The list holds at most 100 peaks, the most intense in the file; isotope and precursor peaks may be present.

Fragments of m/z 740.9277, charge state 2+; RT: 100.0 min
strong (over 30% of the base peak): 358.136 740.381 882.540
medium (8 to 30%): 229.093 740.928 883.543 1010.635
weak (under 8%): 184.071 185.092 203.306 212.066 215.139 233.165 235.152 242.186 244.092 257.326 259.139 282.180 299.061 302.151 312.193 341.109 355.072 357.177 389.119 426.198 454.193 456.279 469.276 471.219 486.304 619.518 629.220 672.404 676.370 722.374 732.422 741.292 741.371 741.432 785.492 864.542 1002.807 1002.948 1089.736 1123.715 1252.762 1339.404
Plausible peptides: {"NNELKPISVPITR": "99%"}
Modified residues: none | Formula: C65H113N19O20 | Theoretical neutral mass: 1479.8409 Da | Bonds covered: 7 of 12 | Source protein: Heterodisulfide reductase, subunit A (hdrA-2, Q8KD11) | Residues: 140-152 | Species: Chlorobaculum tepidum | Stretches of unproven order: S8-V9, P10-R13
Ion assignments: 882.540 is y8; 358.136 is b3; 229.093 is b2; 1010.635 is y9; 740.928 is precursor^2; 883.543 is y8 M+1; 672.404 is y6; 486.304 is y4; 1123.715 is y10; 341.109 is b3-17; 212.066 is b2-17; 357.177 is int NEL; 242.186 is int LK; 1252.762 is y11; 471.219 is b4; 469.276 is y4-17; 244.092 is int NE; 454.193 is b4-17; 741.432 is precursor^2 M+1; 312.193 is int PIT; 785.492 is y7; 259.139 is y2-17; 215.139 is int IT

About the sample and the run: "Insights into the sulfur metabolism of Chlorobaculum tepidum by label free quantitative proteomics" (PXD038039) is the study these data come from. The origin of the sample is Chlorobaculum tepidum TLS. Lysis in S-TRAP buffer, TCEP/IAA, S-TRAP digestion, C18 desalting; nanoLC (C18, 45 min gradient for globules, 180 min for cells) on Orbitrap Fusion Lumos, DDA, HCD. Recorded for this sample: material: whole cell lysate; time: 40 hours post incubation. The protein sample was treated with trypsin for digestion. Fragmented by HCD.